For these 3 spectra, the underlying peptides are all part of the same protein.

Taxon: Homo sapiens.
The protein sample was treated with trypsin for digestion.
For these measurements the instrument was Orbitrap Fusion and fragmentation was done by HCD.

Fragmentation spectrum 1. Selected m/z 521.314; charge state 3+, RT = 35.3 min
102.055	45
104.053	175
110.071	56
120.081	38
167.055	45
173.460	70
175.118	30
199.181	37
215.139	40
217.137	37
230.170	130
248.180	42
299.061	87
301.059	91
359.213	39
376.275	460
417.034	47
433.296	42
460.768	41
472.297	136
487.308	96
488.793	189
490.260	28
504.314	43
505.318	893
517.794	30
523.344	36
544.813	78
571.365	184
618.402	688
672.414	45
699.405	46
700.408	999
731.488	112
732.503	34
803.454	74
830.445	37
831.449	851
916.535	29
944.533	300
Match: [+229.1629]-EIVEMLLEK[+229.1629] 0.99
Ion assignments: y1 = 376.28, y2 = 505.32, y3 = 618.40, y4 = 731.49, b1 = 359.21, b2 = 472.30, b3 = 571.37, b4 = 700.41, b5 = 831.45, b6 = 944.53, y2-H2O = 487.31, a4 = 672.41, a5 = 803.45, a6 = 916.54, Imm-E = 102.06, Imm-M = 104.05, cleaved tag = 230.17

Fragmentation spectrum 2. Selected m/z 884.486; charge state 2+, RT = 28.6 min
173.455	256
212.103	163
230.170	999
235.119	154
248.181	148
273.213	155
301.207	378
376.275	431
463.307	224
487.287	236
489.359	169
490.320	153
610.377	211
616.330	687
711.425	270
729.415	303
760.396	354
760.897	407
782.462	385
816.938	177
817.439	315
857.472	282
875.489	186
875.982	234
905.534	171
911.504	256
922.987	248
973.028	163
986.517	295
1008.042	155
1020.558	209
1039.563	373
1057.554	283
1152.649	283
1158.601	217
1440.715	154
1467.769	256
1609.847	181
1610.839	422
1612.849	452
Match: [+229.1629]-AWEIQEATFSK[+229.1629] 0.99
Ion assignments: y1 = 376.28, y2 = 463.31, y3 = 610.38, y4 = 711.43, y5 = 782.46, y6 = 911.50, y7 = 1039.56, y8 = 1152.65, y10 = 1467.77, b1 = 301.21, b2 = 487.29, b3 = 616.33, b4 = 729.42, b5 = 857.47, b6 = 986.52, b7 = 1057.55, b8 = 1158.60, a1 = 273.21, parent-H2O(2+) = 875.49, parent-NH3(2+) = 875.98, cleaved tag = 230.17

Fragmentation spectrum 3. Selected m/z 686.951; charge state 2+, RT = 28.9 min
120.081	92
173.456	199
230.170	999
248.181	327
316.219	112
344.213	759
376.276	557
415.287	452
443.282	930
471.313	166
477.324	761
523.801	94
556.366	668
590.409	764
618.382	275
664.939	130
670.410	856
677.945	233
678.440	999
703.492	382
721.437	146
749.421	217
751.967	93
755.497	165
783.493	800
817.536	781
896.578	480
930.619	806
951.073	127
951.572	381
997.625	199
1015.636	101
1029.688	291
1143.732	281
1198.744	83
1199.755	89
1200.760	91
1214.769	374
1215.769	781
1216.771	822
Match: [+229.1629]-NVLNIITK[+229.1629] 0.99
Ion assignments: y1 = 376.28, y2 = 477.32, y3 = 590.41, y4 = 703.49, y5 = 817.54, y6 = 930.62, y7 = 1029.69, b1 = 344.21, b2 = 443.28, b3 = 556.37, b4 = 670.41, b5 = 783.49, b6 = 896.58, b7 = 997.63, a1 = 316.22, a2 = 415.29, a5 = 755.50, parent-H2O(2+) = 677.95, parent-NH3(2+) = 678.44, cleaved tag = 230.17

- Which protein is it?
  Fibrous sheath-interacting protein 2 (FSIP2, Q5CZC0).